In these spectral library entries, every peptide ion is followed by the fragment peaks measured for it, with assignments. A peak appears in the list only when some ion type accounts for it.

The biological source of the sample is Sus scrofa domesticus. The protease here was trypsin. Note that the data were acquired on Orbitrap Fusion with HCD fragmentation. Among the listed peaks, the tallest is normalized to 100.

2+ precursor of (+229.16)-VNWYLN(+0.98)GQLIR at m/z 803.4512
136.076 14 Imm-Y
158.092 5 y(1)-NH3
159.091 10 Imm-W
175.119 29 y(1)
230.170 100 tag ion
271.176 5 y(2)-NH3
288.203 5 y(2)
299.172 4 internal GQL
301.243 19 a(1)
329.238 15 b(1)
443.281 12 b(2)
586.368 56 y(5)
601.364 8 a(3)
629.361 14 b(3)
764.423 5 a(4)
792.423 14 b(4)
794.938 6 precursor-NH3++
814.476 5 y(7)
905.505 7 b(5)
977.538 6 y(8)
1020.531 17 b(6)
1205.610 6 b(8)
1277.658 9 y(10)
ID confidence: very strong

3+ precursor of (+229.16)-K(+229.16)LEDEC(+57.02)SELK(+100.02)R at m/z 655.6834
158.092 12 y(1)-NH3
175.118 69 y(1)
230.169 100 tag ion
294.217 19 b(1)++
350.760 13 b(2)++
386.203 13 y(2)-NH3
415.280 24 b(3)++
472.793 90 b(4)++
516.313 13 y(3)
537.315 27 b(5)++
617.330 18 b(6)++
649.678 18 precursor-H2O+++
650.013 26 precursor-NH3+++
660.846 10 b(7)++
661.347 12 b(7)++ iso1
716.362 10 b(8)-H2O++
725.367 71 b(8)++
781.908 22 b(9)++
892.417 17 y(6)
895.956 12 b(10)++
1021.460 21 y(7)
ID confidence: strong

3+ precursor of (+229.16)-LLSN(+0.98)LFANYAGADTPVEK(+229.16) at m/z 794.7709
120.081 56 Imm-F
136.075 33 Imm-Y
169.133 10 internal PV-CO
197.128 5 internal PV
217.082 9 internal DT
230.170 100 tag ion
244.092 6 internal GAD
343.253 9 b(1)
349.152 4 internal ANY
351.223 9 y(4)++
376.275 44 y(1)
487.309 5 y(2)-H2O
505.318 49 y(2)
604.386 10 y(3)
658.397 49 b(4)
701.438 52 y(4)
771.480 68 b(5)
802.487 15 y(5)
917.513 8 y(6)
918.546 26 b(6)
970.539 5 y(7)-H2O
989.583 31 b(7)
1045.565 13 y(8)
1103.627 29 b(8)
1116.615 7 y(9)
ID confidence: strong

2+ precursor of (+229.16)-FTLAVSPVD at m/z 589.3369
120.081 97 Imm-F
230.170 40 tag ion
233.113 9 y(2)
284.160 4 internal VSP
330.166 22 y(3)
349.244 5 a(1)
377.238 13 b(1)
478.286 27 b(2)
563.375 7 a(3)
573.356 7 b(3)-H2O
591.370 54 b(3)
634.413 7 a(4)
662.407 100 b(4)
733.480 6 a(5)
761.475 35 b(5)
830.496 29 b(6)-H2O
848.506 21 b(6)
ID confidence: very strong

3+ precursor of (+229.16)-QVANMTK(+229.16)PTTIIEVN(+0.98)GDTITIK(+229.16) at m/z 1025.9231
230.170 100 tag ion
330.234 9 a(1)
358.229 29 b(1)
376.276 47 y(1)
429.304 8 a(2)
457.298 16 b(2)
489.360 14 y(2)
528.333 7 b(3)
590.408 18 y(3)
616.365 19 b(7)++
642.377 5 b(4)
715.412 5 b(9)++
765.940 20 b(10)++
804.538 11 y(5)
813.970 7 b(11)-NH3++
822.481 24 b(11)++
879.022 13 b(12)++
879.526 17 b(12)++ iso1
943.544 26 b(13)++
976.586 19 y(7)
993.083 8 b(14)++
1020.254 7 precursor-NH3+++
1050.595 10 b(15)++
1091.615 19 y(8)
1190.684 7 y(9)
ID confidence: very strong

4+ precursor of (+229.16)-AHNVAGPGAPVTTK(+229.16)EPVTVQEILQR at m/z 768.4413
155.081 17 internal GP
175.118 19 y(1)
212.102 11 internal GPG
219.636 10 b(2)++
226.118 11 internal AGP
230.170 36 tag ion
276.658 100 b(3)++
283.139 10 internal AGPG
298.176 6 internal PVT
301.207 11 b(1)
326.192 39 b(4)++
361.711 16 b(5)++
390.222 22 b(6)++
438.266 37 b(2)
438.748 7 b(7)++
467.258 24 b(8)++
552.309 40 b(3)
623.383 7 a(4)
651.377 21 b(4)
704.405 12 b(5)-H2O
722.414 24 b(5)
779.435 29 b(6)
786.448 10 y(6)
885.521 28 y(7)
933.510 7 b(8)
936.042 22 y(14)++
976.551 7 a(9)
985.578 6 y(15)++
986.564 16 y(8)
1004.545 6 b(9)
1034.102 43 y(16)++
1034.604 60 y(16)++ iso1
1146.652 7 y(19)++
1182.684 18 y(10)
ID confidence: very strong